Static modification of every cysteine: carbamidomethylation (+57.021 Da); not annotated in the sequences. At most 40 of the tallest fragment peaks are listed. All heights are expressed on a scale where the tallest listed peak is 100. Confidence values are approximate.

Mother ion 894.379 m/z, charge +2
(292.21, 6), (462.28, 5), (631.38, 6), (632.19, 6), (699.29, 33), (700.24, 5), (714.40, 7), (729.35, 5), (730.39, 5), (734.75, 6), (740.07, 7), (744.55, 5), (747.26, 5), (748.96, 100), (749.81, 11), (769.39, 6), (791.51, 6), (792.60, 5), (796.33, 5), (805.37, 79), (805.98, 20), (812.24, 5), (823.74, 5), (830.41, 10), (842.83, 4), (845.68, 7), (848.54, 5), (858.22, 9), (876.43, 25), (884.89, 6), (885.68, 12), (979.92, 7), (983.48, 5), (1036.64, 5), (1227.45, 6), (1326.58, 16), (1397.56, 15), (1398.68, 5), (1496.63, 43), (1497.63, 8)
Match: GFHDCTHQEDVAVIC - 0.90
PTMs: only the fixed ones; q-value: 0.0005; Taxon: Homo sapiens; Specificity: one end was not made by the enzyme; Order taken from the database: G1-Q8, E9-D10, I14-C15
Peaks accounted for: 748.96 b13^2 | 805.37 y7 | 1496.63 b13 | 699.29 b12^2 | 1326.58 b11 | 1397.56 b12 | 885.68 precursor-H2O^2 | 1497.63 b13 iso1 | 292.21 y2 | 1227.45 b10 | 462.28 y4 | 983.48 b8 | 1398.68 b12 iso1

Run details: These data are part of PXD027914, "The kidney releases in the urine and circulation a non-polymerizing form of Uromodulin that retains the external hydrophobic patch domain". The specimen is from Homo sapiens. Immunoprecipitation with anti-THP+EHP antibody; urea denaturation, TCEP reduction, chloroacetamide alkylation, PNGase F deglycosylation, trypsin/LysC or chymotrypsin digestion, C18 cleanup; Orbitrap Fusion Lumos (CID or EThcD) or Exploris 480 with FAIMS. Experimental condition: method: Orbitrap Fusion Lumos, chymotrypsin digest, CID. The protein sample was treated with chymotrypsin for digestion. Note that fragmentation was by CID. Fragment tolerance: 0.5 m/z.